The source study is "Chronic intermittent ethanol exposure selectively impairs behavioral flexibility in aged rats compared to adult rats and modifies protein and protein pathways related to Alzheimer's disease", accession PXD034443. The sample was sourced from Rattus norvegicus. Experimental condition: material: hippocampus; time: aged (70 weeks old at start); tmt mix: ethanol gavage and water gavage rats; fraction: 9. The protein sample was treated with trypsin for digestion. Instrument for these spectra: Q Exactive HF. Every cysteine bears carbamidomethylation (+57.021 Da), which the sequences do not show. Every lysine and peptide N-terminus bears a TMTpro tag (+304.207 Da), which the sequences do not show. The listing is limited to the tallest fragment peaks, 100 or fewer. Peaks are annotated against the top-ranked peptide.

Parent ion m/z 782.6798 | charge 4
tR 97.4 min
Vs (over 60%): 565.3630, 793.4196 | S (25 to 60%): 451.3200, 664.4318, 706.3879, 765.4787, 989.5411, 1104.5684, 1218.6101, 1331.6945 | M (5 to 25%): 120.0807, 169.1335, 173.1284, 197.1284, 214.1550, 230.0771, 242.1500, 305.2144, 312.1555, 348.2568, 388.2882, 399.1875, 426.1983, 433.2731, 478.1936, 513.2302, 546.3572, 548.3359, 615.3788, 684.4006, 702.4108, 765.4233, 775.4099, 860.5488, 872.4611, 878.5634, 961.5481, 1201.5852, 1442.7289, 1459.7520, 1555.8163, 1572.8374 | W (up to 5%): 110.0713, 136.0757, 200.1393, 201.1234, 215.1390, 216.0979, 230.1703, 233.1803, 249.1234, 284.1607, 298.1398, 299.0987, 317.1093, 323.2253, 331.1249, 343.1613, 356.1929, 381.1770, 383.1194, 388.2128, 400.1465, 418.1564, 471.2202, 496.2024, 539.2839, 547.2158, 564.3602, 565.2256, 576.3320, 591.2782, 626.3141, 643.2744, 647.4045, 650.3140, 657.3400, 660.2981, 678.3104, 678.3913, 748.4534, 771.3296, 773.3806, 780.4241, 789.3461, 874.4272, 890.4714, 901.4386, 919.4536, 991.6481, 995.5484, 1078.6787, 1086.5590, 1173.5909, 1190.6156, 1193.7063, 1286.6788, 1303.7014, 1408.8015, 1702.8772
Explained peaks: 451.3200 is y1 | 565.3630 is y2 | 664.4318 is y3 | 765.4787 is y4 | 878.5634 is y5 | 991.6481 is y6 | 1078.6787 is y7 | 1193.7063 is y8 | 1408.8015 is y10 | 433.2731 is b1 | 546.3572 is b2 | 706.3879 is b3 | 793.4196 is b4 | 890.4714 is b5 | 989.5411 is b6 | 1104.5684 is b7 | 1218.6101 is b8 | 1331.6945 is b9 | 1459.7520 is b10 | 1572.8374 is b11 | 548.3359 is y2-NH3 | 647.4045 is y3-NH3 | 748.4534 is y4-NH3 | 860.5488 is y5-H2O | 775.4099 is b4-H2O | 872.4611 is b5-H2O | 1086.5590 is b7-H2O | 1201.5852 is b8-NH3 | 1442.7289 is b10-NH3 | 1555.8163 is b11-NH3 | 1702.8772 is b12-NH3 | 678.3913 is a3 | 765.4233 is a4 | 961.5481 is a6 | 1190.6156 is a8 | 1303.7014 is a9 | 169.1335 is internal PV-CO | 173.1284 is internal SL-CO | 197.1284 is internal PV | 201.1234 is internal SL | 214.1550 is internal IQ-CO | 215.1390 is internal LT | 216.0979 is internal TN | 230.0771 is internal DN | 242.1500 is internal IQ | 249.1234 is internal FT | 284.1607 is internal SPV | 299.0987 is internal NDS-H2O | 312.1555 is internal PVD | 317.1093 is internal NDS | 331.1249 is internal TND | 343.1613 is internal DNI | 356.1929 is internal NIQ | 399.1875 is internal SPVD | 418.1564 is internal TNDS | 426.1983 is internal PVDN | 471.2202 is internal DNIQ | 478.1936 is internal FTND | 539.2839 is internal PVDNI | 120.0807 is imm F | 305.2144 is cleaved tag
Putative peptide: QLCSPVDNIQIFTNDSLLTVNK [0.99]
Modifications: only the fixed ones; Formula: C125[13C]14H229N31[15N]4O43S; Monoisotopic mass: 3126.6880 Da; Backbone bonds with an ion: 20 of 21; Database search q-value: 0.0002; Protein match: ubiquitinyl hydrolase 1 (Usp24, A0A8I6A2B7); Taxon: Rattus norvegicus; Precursor neutral mass: 3126.690 Da; Residues whose order the peaks leave open: T13-N14